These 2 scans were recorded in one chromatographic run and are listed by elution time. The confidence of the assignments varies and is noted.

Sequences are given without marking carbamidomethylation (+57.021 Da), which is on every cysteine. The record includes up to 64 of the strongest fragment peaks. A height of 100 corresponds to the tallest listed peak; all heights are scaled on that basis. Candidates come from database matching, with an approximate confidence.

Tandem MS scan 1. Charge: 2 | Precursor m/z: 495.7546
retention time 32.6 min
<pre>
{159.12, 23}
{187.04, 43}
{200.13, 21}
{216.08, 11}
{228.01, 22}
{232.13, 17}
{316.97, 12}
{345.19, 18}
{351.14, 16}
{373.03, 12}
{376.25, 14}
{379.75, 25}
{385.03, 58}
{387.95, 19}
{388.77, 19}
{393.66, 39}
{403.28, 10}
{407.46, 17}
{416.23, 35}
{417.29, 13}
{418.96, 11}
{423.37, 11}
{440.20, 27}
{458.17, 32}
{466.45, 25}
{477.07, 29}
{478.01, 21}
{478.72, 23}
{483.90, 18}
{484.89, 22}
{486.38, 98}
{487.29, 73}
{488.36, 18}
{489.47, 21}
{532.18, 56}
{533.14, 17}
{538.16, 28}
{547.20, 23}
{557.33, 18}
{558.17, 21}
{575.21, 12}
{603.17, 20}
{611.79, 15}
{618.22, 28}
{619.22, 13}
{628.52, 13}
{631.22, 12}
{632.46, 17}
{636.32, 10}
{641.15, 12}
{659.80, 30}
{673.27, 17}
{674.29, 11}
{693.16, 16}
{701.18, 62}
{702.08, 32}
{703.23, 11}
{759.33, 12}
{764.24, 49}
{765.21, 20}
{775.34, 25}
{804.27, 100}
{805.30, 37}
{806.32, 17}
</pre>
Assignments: 232.13 y2; 345.19 y3; 416.23 y4; 547.20 y5; 618.22 y6; 804.27 y8; 187.04 b2; 373.03 b4; 575.21 b6; 759.33 b8; 159.12 a2; 216.08 a3; 486.38 precursor-H2O++; 417.29 y4 M+1; 619.22 y6 M+1; 805.30 y8 M+1
Peptide: SVGEAMALGR - 0.75

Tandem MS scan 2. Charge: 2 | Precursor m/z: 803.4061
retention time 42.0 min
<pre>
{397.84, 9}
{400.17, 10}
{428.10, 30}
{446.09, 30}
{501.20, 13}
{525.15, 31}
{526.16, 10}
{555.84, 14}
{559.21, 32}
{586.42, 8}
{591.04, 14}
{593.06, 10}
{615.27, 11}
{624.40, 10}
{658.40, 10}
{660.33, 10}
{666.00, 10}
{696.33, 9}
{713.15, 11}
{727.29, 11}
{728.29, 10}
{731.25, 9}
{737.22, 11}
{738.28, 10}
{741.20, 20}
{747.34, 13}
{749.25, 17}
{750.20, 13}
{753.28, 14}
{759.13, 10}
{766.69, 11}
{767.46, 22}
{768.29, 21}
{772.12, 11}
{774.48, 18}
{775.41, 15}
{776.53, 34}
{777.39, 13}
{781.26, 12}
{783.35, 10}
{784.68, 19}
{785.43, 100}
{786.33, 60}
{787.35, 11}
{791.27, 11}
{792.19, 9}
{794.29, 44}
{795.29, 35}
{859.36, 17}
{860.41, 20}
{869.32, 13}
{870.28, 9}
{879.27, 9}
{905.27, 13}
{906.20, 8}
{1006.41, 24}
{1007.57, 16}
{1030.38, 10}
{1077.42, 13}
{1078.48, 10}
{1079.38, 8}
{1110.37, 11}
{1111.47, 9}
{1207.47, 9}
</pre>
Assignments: 727.29 y6; 869.32 y8; 1006.41 y9; 1077.42 y10; 660.33 y12++; 400.17 b4; 737.22 b7; 879.27 b9; 501.20 a5; 794.29 precursor-H2O++; 870.28 y8 M+1; 1007.57 y9 M+1; 1078.48 y10 M+1
Peptide: SQALEAHAASFAQFK - 0.80

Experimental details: The sample was digested using trypsin. Ions fragmented via CID. Expect fragment mass errors of up to 0.5 m/z.